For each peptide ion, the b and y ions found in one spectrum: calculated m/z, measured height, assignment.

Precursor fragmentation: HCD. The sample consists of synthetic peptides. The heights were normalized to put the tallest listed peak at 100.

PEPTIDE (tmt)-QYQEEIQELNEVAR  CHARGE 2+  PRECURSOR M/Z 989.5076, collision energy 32
175.119 -- 42 y1
246.156 -- 11 y2
345.224 -- 26 y3
358.229 -- 100 b1
474.267 -- 10 y4
521.292 -- 43 b2
588.310 -- 14 y5
649.351 -- 34 b3
701.394 -- 43 y6
778.393 -- 36 b4
830.437 -- 18 y7
907.436 -- 72 b5
958.495 -- 29 y8
1020.520 -- 48 b6
1071.579 -- 36 y9
1148.578 -- 29 b7
1200.622 -- 33 y10
1277.621 -- 34 b8
1329.664 -- 34 y11
1390.705 -- 13 b9
1457.723 -- 28 y12
1504.748 -- 8 b10
1620.786 -- 52 y13
1633.791 -- 10 b11
1732.859 -- 6 b12
1803.896 -- 9 b13

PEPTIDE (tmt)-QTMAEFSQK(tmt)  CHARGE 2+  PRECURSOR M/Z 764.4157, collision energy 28
358.229 -- 100 b1
376.276 -- 78 y1
459.276 -- 41 b2
504.334 -- 28 y2
590.317 -- 42 b3
591.366 -- 38 y3
661.354 -- 32 b4
738.435 -- 46 y4
790.397 -- 53 b5
867.477 -- 29 y5
937.465 -- 23 b6
938.514 -- 41 y6
1152.556 -- 15 b8
1170.603 -- 56 y8

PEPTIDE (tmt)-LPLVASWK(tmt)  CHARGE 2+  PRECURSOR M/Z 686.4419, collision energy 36
343.254 -- 100 b1
376.276 -- 26 y1
440.307 -- 5 b2
515.318 -- 3 y7^2+
553.391 -- 14 b3
562.355 -- 20 y2
649.387 -- 32 y3
652.460 -- 13 b4
720.424 -- 40 y4
723.497 -- 8 b5
810.529 -- 6 b6
819.493 -- 19 y5
932.577 -- 7 y6
996.608 -- 2 b7
1029.629 -- 94 y7

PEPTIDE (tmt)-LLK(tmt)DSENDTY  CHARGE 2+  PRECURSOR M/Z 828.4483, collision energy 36
182.081 -- 4 y1
283.129 -- 4 y2
343.254 -- 27 b1
456.338 -- 18 b2
508.331 -- 6 b5^2+
572.853 -- 15 b6^2+
629.874 -- 15 b7^2+
687.387 -- 100 b8^2+
737.911 -- 9 b9^2+
813.596 -- 2 b3
928.623 -- 7 b4
1015.655 -- 1 b5
1200.558 -- 6 y8
1258.741 -- 2 b7
1313.642 -- 7 y9
1373.768 -- 3 b8

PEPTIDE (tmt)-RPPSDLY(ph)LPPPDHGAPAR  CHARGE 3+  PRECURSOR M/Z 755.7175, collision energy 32
175.119 -- 12 y1
304.667 -- 3 y6^2+
334.208 -- 2 b4^2+
343.209 -- 8 y3
386.271 -- 18 b1
391.722 -- 99 b5^2+
410.707 -- 5 y8^2+
448.264 -- 21 b6^2+
459.233 -- 38 y9^2+
471.267 -- 7 y5
507.759 -- 97 y10^2+
569.778 -- 81 b7^2+
608.326 -- 55 y6
626.320 -- 100 b8^2+
674.847 -- 31 b9^2+
782.436 -- 8 b5
820.406 -- 22 y8
829.413 -- 17 b12^2+
917.459 -- 38 y9
940.441 -- 7 y17^2+
961.972 -- 8 b15^2+
1014.512 -- 65 y10
1046.017 -- 5 b17^2+
1127.596 -- 6 y11
1138.550 -- 6 b7
1251.634 -- 22 b8
1483.709 -- 10 y13